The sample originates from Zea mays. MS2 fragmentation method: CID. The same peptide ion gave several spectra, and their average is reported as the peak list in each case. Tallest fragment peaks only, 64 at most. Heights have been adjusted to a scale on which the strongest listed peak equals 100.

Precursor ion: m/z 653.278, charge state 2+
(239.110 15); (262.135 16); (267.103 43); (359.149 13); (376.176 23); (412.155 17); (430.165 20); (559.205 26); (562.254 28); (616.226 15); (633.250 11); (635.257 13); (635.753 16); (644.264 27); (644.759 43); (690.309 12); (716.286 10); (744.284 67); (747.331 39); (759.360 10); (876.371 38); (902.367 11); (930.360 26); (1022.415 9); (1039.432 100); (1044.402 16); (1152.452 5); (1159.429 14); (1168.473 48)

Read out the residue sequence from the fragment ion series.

Neutral mass 1304.541 Da (precursor m/z 653.278, 2+).

The y ladder begins at 19.018 (water plus a proton) and is read from the C-terminus:
y2 262.135: +243.117 = a gap (could be D + K, or G + W, or R + S, in either order)
y3 376.176: +114.041 = N
y4 562.254: +186.078 = W
y5 690.309: +128.055 = Q
y6 747.331: +57.022 = G
y7 876.371: +129.040 = E
y8 1039.432: +163.061 = Y
y9 1168.473: +129.041 = E
Taking the last y ion from MH+ leaves 137.08 = H

Reading the b ions from the N-terminus, with a proton (1.007) as the start:
b2 267.103: +266.096 = a gap (could be E + H, in either order)
b3 430.165: +163.062 = Y
b4 559.205: +129.040 = E
b5 616.226: +57.021 = G
b6 744.284: +128.058 = Q
b7 930.360: +186.076 = W
b8 1044.402: +114.042 = N
b9 1159.429: +115.027 = D
Interval from the last b ion to the full peptide (MH+ less H2O): 128.11 = K

The spectrum is assigned to HEYEGQWNDK, calculated mass 1304.542 Da.

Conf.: 0.99
Annotation: 239.110 (a2) | 262.135 (y2) | 267.103 (b2) | 359.149 (y3-NH3) | 376.176 (y3) | 412.155 (b3-H2O) | 430.165 (b3) | 559.205 (b4) | 562.254 (y4) | 616.226 (b5) | 644.264 (parent-H2O^2+) | 644.759 (parent-NH3^2+) | 690.309 (y5) | 716.286 (a6) | 744.284 (b6) | 747.331 (y6) | 876.371 (y7) | 902.367 (a7) | 930.360 (b7) | 1022.415 (y8-NH3) | 1039.432 (y8) | 1044.402 (b8) | 1159.429 (b9) | 1168.473 (y9)